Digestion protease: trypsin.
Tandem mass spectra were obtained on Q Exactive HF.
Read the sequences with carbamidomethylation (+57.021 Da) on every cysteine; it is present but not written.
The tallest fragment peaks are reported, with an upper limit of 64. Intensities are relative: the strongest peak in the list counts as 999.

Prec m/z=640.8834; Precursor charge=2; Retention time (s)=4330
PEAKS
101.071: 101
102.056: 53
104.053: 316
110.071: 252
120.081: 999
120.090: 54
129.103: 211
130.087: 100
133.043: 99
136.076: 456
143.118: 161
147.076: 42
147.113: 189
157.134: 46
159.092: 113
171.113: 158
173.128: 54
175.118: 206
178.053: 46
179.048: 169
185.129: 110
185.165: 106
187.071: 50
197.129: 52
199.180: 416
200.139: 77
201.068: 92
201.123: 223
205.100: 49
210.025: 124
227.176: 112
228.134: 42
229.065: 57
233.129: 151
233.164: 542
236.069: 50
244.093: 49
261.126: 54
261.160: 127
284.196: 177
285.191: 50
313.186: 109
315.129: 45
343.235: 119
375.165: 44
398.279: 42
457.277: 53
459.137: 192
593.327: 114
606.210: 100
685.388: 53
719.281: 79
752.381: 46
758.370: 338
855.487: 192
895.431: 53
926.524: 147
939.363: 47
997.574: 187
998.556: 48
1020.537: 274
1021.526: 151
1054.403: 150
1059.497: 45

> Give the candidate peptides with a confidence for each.
GLIAAGLLDNPVK (99%)

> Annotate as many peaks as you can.
129.103 = y1-H2O+ | 855.487 = y8+ | 147.113 = y1+ | 997.574 = y10+ | 284.196 = b3+ | 143.118 = a2+ | 171.113 = b2+ | 926.524 = y9+ | 343.235 = y3+ | 130.087 = y1-NH3+ | 457.277 = y4+ | 685.388 = y6+

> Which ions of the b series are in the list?
b2 and b3.

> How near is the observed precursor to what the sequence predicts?
Calculated m/z: 640.8823; error: +1.8 ppm.

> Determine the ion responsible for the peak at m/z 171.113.
The annotation at m/z 171.113 is b2+, which stands for the first 2 residues (GL), charge 1+.